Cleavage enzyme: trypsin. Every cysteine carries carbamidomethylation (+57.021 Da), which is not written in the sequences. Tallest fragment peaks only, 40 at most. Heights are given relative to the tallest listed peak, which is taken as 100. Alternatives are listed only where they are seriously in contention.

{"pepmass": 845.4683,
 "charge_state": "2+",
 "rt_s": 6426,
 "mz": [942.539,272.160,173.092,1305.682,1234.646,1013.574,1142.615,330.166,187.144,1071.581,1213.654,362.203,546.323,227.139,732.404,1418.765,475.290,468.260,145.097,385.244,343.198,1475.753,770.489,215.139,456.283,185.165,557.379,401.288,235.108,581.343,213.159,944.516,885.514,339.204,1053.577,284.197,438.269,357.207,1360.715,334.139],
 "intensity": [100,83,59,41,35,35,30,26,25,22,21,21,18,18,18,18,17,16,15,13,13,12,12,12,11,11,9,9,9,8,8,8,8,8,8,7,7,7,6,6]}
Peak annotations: 362.203 = y(4), 475.290 = y(5), 546.323 = y(6), 732.404 = y(7), 942.539 = y(9), 1071.581 = y(10), 1234.646 = y(11), 1305.682 = y(12), 1418.765 = y(13), 173.092 = b(2), 272.160 = b(3), 385.244 = b(4), 456.283 = b(5), 1053.577 = y(10)-H2O, 438.269 = b(5)-H2O, 145.097 = a(2), 185.165 = internal VI-CO, 213.159 = internal VI, 235.108 = internal AY, 284.197 = internal AVI, 343.198 = internal AIGT, 468.260 = internal PIWA, 581.343 = internal PIWAI
Proposed sequence: TAVIAYEPIWAIGTGK, firm, 99%
Calculated monoisotopic mass: 1688.9138 Da
Mass error: +4.9 ppm
Intensity explained: 69%
Measured neutral mass: 1688.922 Da
Residues the ladder does not order: T1-A2, P8-I9, G13-K16